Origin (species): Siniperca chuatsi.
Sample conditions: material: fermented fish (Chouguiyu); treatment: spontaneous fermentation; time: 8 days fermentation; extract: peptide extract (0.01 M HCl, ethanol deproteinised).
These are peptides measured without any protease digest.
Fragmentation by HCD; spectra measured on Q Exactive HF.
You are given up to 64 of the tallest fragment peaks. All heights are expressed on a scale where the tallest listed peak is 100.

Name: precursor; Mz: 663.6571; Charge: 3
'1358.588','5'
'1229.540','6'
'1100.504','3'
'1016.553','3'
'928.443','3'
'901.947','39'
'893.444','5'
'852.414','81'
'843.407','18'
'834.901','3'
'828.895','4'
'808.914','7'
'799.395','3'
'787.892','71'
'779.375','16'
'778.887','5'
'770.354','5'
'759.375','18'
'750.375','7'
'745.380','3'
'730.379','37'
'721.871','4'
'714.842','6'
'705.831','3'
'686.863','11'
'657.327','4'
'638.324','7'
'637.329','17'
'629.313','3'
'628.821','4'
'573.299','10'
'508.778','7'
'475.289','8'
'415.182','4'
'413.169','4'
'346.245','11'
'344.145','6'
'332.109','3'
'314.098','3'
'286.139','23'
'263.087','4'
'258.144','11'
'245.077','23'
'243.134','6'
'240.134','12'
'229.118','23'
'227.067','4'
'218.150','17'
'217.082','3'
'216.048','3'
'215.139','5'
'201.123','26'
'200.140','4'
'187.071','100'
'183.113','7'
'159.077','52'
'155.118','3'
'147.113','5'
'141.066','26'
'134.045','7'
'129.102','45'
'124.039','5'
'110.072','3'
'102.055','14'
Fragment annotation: b2 = 187.071, y15++ = 852.414, y14++ = 787.892, a2 = 159.077, y1-H2O = 129.102, y16++ = 901.947, y13++ = 730.379, y2-NH3 = 201.123, internal ED = 245.077, internal EV = 229.118, b3 = 286.139, y15-H2O++ = 843.407, y2 = 218.150, y11++ = 637.329, y14-NH3++ = 779.375, imm(E) = 102.055, y12++ = 686.863, a3 = 258.144, y3 = 346.245, y10++ = 573.299, y4 = 475.289, y9++ = 508.778, internal VED = 344.145, y1 = 147.113, y14-H2O++ = 778.887, y13-NH3++ = 721.871, y11-NH3++ = 628.821, y2-H2O = 200.140, b4 = 415.182, internal ED-H2O = 227.067, y9 = 1016.553, internal EDS-H2O = 314.098, internal EDS = 332.109, internal ED-CO = 217.082
Ranked matches:
  GEVEDSVQEARNAEEKAK (99%)
Modified residues: none
Monoisotopic mass: 1987.9447 Da
Mass error: +2.4 ppm
Share of listed intensity explained: 80%
Cleavages seen: 12 of 17
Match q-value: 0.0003
Residues whose order the peaks leave open: G1-E2, A10-E14